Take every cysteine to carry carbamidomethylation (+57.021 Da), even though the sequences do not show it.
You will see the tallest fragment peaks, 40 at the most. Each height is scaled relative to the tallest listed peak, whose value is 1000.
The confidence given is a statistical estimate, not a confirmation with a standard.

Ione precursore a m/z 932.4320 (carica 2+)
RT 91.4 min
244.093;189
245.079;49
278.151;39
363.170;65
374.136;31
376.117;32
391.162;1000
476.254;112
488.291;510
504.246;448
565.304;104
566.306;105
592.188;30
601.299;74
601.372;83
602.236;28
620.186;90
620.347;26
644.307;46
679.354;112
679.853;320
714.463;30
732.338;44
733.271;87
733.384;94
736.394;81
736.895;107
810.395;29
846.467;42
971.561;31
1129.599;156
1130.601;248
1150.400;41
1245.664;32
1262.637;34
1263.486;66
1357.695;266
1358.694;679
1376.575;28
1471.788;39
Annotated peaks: 278.15 y2 | 488.29 y4 | 601.37 y5 | 714.46 y6 | 971.56 y8 | 566.31 y9^2 | 810.40 y13^2 | 245.08 b2 | 376.12 b3 | 620.19 b5 | 733.27 b6 | 1150.40 b9 | 1263.49 b10 | 1376.58 b11 | 592.19 a5
Sequence: DEMDEICQELIPIMK, probability 99%
PTMs: only the fixed ones
Elemental formula: C78H130N18O28S3
Calculated monoisotopic mass: 1862.8464 Da
Intensity explained: 22%
Backbone bonds with an ion: 9 of 14
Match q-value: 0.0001
Precursor neutral mass: 1862.849 Da
Order not fixed by the main ion series: D1-E2, D4-E5, Q8-E9, P12-I13, M14-K15

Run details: The specimen is from Adineta vaga. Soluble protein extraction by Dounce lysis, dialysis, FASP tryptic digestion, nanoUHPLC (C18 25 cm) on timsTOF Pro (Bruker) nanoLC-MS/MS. Protease used: trypsin. Analysis was carried out on timsTOF Pro.